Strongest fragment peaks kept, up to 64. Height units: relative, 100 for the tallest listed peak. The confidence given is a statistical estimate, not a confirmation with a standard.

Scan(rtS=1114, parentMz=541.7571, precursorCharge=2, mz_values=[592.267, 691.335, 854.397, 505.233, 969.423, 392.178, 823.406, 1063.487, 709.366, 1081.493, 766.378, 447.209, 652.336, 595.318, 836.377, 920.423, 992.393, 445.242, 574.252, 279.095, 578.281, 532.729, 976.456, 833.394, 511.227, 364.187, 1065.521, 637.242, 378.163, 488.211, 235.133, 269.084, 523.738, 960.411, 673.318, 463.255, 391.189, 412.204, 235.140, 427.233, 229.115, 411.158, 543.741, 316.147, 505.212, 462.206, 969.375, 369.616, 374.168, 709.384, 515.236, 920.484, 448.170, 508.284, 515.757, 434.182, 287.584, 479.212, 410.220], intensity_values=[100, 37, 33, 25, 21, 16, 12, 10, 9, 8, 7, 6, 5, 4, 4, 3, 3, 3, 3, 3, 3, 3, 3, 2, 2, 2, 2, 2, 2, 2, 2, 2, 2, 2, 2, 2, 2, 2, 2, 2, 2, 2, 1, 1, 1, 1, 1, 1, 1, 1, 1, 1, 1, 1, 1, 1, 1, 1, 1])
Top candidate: IDYVSGGSER, 99%
Molecular formula: C45H71N13O18 | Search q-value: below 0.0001 | From protein: Killing protein CdzD (cdzD, A0A0H3J1I9) | Residues: 9-18 | Precursor neutral mass: 1081.500 Da | Specificity: one end was not made by the enzyme | Order not fixed by the main ion series: S8-R10
Fragment ions:
y3: 391.189
y5: 505.233
y6: 592.267
y7: 691.335
y8: 854.397
y9: 969.423
b2: 229.115
b3: 392.178
b5: 578.281
y5-17: 488.211
y6-18: 574.252
y7-18: 673.318
y8-18: 836.377
b3-18: 374.168
a3: 364.187
internal DY: 279.095
internal DYV: 378.163

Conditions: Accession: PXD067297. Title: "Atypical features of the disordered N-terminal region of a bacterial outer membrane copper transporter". Organism of origin: Caulobacter vibrioides NA1000. Conditions of this sample: strain: NA1000; medium: PYE. Cleaved with trypsin. MS instrument: timsTOF Pro.